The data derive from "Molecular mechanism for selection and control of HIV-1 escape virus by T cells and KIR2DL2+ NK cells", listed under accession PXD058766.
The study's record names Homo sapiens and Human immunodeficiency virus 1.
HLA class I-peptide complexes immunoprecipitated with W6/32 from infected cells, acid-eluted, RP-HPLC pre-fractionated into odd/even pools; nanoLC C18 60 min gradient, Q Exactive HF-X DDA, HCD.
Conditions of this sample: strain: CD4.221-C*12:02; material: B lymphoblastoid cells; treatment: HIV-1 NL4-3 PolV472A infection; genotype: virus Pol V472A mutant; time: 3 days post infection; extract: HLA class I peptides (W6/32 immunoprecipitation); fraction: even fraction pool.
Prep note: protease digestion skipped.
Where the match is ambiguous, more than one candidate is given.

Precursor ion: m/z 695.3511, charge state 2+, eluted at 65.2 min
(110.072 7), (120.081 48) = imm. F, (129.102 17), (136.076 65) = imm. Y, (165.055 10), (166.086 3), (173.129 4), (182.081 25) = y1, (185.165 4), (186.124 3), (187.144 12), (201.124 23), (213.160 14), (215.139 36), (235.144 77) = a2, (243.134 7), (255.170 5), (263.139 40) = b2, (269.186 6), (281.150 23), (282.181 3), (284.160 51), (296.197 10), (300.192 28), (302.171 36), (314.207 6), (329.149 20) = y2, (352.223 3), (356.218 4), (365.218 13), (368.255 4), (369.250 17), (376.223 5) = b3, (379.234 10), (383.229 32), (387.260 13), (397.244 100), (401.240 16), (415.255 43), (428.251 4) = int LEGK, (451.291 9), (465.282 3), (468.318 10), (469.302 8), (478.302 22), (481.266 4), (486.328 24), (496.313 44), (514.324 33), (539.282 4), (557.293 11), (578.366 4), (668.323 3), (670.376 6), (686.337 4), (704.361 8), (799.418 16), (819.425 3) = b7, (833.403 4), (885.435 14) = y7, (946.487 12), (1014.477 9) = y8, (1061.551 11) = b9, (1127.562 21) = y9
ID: YVLEGKELEFY
Probability: 99%
Error: +0.9 ppm; Matched intensity: 30%; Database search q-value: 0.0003; Source protein: Small ribosomal subunit protein eS8 (RPS8, P62241); Residues: 188-198; Organism: Homo sapiens; Measured neutral mass: 1388.688 Da; Stretches of unproven order: Y1-V2, G5-E7, L8-E9